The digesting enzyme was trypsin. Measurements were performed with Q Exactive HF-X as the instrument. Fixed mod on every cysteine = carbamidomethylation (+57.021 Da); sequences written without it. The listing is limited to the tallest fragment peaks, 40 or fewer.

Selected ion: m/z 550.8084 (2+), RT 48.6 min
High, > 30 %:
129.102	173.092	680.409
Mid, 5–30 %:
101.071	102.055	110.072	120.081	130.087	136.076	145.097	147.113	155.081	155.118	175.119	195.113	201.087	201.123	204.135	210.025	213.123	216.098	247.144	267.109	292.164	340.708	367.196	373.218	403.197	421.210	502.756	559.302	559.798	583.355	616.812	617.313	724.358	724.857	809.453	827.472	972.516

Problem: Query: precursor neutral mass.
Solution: Take the m/z, subtract 1.00728, multiply what remains by 2, and you get 1099.602 Da.

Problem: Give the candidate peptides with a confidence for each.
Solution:
#1 KYEPPIPTR (prob. 99%)

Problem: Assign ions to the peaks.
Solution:
102.055: E immonium
136.076: Y immonium
175.119: y1
195.113: internal PP
292.164: b2
340.708: y6^2
373.218: y3
403.197: b3-18
421.210: b3
583.355: y5
680.409: y6
809.453: y7
972.516: y8

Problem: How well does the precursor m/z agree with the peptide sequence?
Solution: The calculated value is m/z 550.8086, and the resulting error is -0.3 ppm.